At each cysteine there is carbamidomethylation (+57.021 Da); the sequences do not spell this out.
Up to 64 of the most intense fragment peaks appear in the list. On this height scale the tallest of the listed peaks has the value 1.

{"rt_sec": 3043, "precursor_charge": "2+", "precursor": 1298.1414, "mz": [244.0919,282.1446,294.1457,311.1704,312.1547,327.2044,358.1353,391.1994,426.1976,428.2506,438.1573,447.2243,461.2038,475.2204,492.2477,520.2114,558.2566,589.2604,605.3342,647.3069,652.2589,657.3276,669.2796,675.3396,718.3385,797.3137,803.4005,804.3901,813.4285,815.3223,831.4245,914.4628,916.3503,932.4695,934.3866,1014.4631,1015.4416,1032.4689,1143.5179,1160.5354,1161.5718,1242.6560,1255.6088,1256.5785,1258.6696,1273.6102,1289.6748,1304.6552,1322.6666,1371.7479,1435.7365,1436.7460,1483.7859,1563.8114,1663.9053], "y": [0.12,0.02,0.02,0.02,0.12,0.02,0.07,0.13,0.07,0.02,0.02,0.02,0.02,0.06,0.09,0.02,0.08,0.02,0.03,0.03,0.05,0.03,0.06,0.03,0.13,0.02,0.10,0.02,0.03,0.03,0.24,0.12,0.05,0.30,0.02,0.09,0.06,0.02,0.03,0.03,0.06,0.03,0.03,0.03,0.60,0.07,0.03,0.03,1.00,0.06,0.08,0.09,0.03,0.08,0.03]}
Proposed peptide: NENPVDYTVQIPPSTTYAITPM(+15.99)K
Assignment confidence: fairly high, 90%
Alternatives: none in contention
Elemental formula: C115H179N27O39S; Error: +4.2 ppm; Explained intensity: 71%; Cleavages seen: 10 of 22; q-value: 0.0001; Species: Homo sapiens; Order not fixed by the main ion series: N1-E2, P4-D6, Y7-V9, P12-A18, M22-K23
Annotated peaks: {"b(2)": 244.0919, "PPS internal": 282.1446, "y(2)": 294.1457, "NPV internal": 311.1704, "PVD internal": 312.1547, "y(3)-CH4SO": 327.2044, "b(3)": 358.1353, "y(3)": 391.1994, "NPVD internal": 426.1976, "y(4)-CH4SO": 428.2506, "b(4)-NH3": 438.1573, "y(4)-NH3": 475.2204, "y(4)": 492.2477, "y(5)": 605.3342, "PPSTTY internal": 647.3069, "b(6)-NH3": 652.2589, "b(6)": 669.2796, "b(7)-NH3": 815.3223, "b(8)-NH3": 916.3503, "b(9)-H2O": 1014.4631, "b(9)-NH3": 1015.4416, "b(9)": 1032.4689, "b(10)-NH3": 1143.5179, "b(10)": 1160.5354, "b(11)-H2O": 1255.6088, "b(11)-NH3": 1256.5785, "y(12)-CH4SO": 1258.6696, "b(11)": 1273.6102, "y(12)-H2O": 1304.6552, "y(12)": 1322.6666, "y(13)-CH4SO": 1371.7479, "y(13)": 1435.7365, "y(13) M+1": 1436.7460, "y(14)": 1563.8114}

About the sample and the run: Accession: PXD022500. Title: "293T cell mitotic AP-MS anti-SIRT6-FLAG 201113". Sample from Homo sapiens. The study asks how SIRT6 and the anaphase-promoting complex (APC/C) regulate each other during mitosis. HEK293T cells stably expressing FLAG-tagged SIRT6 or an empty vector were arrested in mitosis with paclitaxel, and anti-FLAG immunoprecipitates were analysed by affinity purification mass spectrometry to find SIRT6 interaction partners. Sample details: strain: HEK293T; material: cells; treatment: paclitaxel (mitotic arrest); time: mitosis; medium: DMEM with 10% fetal bovine serum; extract: anti-FLAG immunoprecipitation, in-gel digest. Enzyme used for proteolysis: trypsin. Note that the data were acquired on Q Exactive HF with HCD fragmentation.